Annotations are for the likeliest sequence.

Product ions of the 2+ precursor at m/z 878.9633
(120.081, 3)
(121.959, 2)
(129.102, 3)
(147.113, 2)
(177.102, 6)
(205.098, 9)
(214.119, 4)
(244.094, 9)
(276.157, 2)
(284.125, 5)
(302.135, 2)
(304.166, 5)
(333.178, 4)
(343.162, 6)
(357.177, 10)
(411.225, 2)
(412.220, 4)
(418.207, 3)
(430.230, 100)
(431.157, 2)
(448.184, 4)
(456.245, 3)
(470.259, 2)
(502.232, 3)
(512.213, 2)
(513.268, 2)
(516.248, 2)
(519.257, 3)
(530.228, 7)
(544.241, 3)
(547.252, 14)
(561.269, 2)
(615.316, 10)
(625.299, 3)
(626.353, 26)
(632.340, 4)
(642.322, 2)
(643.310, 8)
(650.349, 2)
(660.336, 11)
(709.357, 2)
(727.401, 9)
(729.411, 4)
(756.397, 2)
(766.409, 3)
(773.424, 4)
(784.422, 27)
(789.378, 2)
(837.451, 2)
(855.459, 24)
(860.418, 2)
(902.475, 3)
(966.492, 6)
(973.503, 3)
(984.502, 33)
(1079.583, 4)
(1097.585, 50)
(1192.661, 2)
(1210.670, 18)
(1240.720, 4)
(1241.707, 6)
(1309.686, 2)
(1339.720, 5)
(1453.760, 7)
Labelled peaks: y1 147.113 | y2 276.157 | y3 333.178 | y4 430.230 | y6 626.353 | y7 727.401 | y8 784.422 | y9 855.459 | y10 984.502 | y11 1097.585 | y12 1210.670 | y13 1339.720 | y14 1453.760 | b2 205.098 | b3 304.166 | b4 418.207 | b5 547.252 | b6 660.336 | b7 773.424 | b9 973.503 | y1-H2O 129.102 | y4-H2O 412.220 | y8-H2O 766.409 | y9-H2O 837.451 | y10-H2O 966.492 | y11-H2O 1079.583 | y12-H2O 1192.661 | b5-NH3 530.228 | b6-H2O 642.322 | b6-NH3 643.310 | b7-NH3 756.397 | b13-H2O 1309.686 | a2 177.102 | a5 519.257 | a6 632.340 | internal VN 214.119 | internal NE 244.094 | internal PGE 284.125 | internal VNE 343.162 | internal NEI 357.177 | internal VNEI 456.245 | internal NEII 470.259 | immonium F 120.081
Best candidate: GFVNEIIEAGTPVPGEK (99%)
Mods: none; Molecular formula: C79H125N19O26; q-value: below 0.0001; Observed mass: 1755.912 Da; Residues whose order the peaks leave open: G1-F2, P12-V13

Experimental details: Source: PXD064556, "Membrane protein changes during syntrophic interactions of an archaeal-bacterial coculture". Species in the dataset: Nitratidesulfovibrio vulgaris str. Hildenborough and Methanococcus maripaludis S2. The sample: treatment: monoculture; material: whole cells; medium: CCMA medium, anaerobic, 37 °C; time: stationary phase. Proteins were proteolysed with trypsin. Note that the data were acquired on Orbitrap Exploris 480 with HCD fragmentation.